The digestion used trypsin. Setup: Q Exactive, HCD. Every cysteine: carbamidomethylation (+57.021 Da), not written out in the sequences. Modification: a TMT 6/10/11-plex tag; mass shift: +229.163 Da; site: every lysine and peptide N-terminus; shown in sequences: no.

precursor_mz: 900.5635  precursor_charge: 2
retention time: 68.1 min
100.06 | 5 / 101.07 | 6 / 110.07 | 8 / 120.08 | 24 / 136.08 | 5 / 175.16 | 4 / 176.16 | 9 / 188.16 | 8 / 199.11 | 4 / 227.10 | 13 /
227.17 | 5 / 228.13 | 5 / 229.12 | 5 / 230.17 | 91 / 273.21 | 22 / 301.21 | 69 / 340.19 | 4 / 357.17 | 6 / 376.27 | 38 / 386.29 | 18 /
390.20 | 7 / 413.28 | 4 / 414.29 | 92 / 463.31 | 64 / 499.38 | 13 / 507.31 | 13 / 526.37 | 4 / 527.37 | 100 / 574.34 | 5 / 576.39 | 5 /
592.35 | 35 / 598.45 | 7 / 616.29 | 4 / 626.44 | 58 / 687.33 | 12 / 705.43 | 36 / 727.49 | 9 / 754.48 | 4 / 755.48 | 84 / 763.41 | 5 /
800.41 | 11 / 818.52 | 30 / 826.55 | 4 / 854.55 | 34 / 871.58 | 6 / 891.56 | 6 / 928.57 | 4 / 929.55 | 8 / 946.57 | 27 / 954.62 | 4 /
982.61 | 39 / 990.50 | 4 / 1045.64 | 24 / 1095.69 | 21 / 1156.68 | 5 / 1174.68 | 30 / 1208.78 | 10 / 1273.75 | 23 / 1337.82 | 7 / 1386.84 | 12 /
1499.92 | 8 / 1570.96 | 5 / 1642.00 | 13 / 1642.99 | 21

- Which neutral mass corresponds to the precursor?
  It comes to 1799.112 Da, via (m/z − 1.00728) × 2.

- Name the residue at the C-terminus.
  That is lysine (K).

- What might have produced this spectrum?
  #1 ALLVEVQLLESK: 99%

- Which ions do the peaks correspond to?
  376.27 y1+ | 463.31 y2+ | 592.35 y3+ | 705.43 y4+ | 818.52 y5+ | 946.57 y6+ | 1045.64 y7+ | 1174.68 y8+ | 1273.75 y9+ | 1386.84 y10+ | 1499.92 y11+ | 301.21 b1+ | 414.29 b2+ | 527.37 b3+ | 626.44 b4+ | 755.48 b5+ | 854.55 b6+ | 982.61 b7+ | 1095.69 b8+ | 1208.78 b9+ | 1337.82 b10+ | 574.34 y3-H2O+ | 928.57 y6-H2O+ | 929.55 y6-NH3+ | 1156.68 y8-H2O+ | 273.21 a1+ | 386.29 a2+ | 499.38 a3+ | 598.45 a4+ | 727.49 a5+ | 826.55 a6+ | 954.62 a7+ | 891.56 precursor-H2O++ | 227.17 int. LL | 228.13 int. VQ | 229.12 int. VE | 357.17 int. EVQ | 101.07 immonium Q | 230.17 tag ion

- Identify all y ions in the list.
  y1, y2, y3, y4, y5, y6, y7, y8, y9, y10 and y11.

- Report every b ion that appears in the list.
  b1, b2, b3, b4, b5, b6, b7, b8, b9 and b10.